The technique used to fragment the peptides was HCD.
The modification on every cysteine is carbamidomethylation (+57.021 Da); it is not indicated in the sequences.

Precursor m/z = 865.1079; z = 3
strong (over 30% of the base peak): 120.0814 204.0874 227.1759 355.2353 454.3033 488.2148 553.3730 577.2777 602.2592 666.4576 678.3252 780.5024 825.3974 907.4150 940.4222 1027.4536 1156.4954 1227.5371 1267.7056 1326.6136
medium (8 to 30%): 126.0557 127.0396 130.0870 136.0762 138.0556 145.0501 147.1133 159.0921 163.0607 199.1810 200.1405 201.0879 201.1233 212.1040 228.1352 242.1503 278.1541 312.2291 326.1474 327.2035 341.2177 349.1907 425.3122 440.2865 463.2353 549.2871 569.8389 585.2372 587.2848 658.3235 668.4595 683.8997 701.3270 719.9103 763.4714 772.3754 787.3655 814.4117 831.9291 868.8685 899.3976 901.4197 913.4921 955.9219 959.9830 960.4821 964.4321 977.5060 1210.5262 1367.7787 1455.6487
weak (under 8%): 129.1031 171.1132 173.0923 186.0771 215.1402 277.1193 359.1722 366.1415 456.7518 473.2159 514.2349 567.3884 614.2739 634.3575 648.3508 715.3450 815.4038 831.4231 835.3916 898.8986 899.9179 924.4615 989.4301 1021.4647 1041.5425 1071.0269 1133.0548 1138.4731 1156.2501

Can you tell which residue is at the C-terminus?
Lysine (K)

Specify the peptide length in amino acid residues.
23 residues.

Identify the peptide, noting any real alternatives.
ILQVVINPNFEVAESDFTNNAMK (99%)

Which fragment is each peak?
y1 147.1133, y2 278.1541, y3 349.1907, y4 463.2353, y5 577.2777, y6 678.3252, y7 825.3974, y8 940.4222, y9 1027.4536, y9++ 514.2349, y10 1156.4954, y11 1227.5371, y11++ 614.2739, y12 1326.6136, y13 1455.6487, y16++ 907.4150, y17++ 964.4321, b2 227.1759, b3 355.2353, b4 454.3033, b5 553.3730, b6 666.4576, b7 780.5024, b11 1267.7056, y1-H2O 129.1031, y1-NH3 130.0870, y16-NH3++ 898.8986, y17-NH3++ 955.9219, b7-NH3 763.4714, a2 199.1810, int VA 171.1132, int AE-CO 173.0923, int QV-CO 200.1405, int AE 201.0879, int NP 212.1040, int QV 228.1352, int LQ 242.1503, int FE 277.1193, int VVI 312.2291, int NPN 326.1474, int QVV 327.2035, int LQV 341.2177, int PNF 359.1722, int LQVV 440.2865, int NPNF 473.2159, int PNFE 488.2148, int PNFEV 587.2848, int PNFEVA 658.3235, F immonium 120.0814, y16-NH3++ 13C 899.3976

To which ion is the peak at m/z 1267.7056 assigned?
Assignment for m/z 1267.7056: b11, i.e. the first 11 residues (ILQVVINPNFE), charge 1+.

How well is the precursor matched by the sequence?
Calculated m/z 865.1037 implies an error of +4.8 ppm.

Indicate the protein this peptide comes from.
Lysyl oxidase homolog 3 (LOXL3, P58215), residues 690 to 712.

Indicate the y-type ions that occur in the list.
y1, y2, y3, y4, y5, y6, y7, y8, y9, y10, y11, y12, y13, y16 and y17.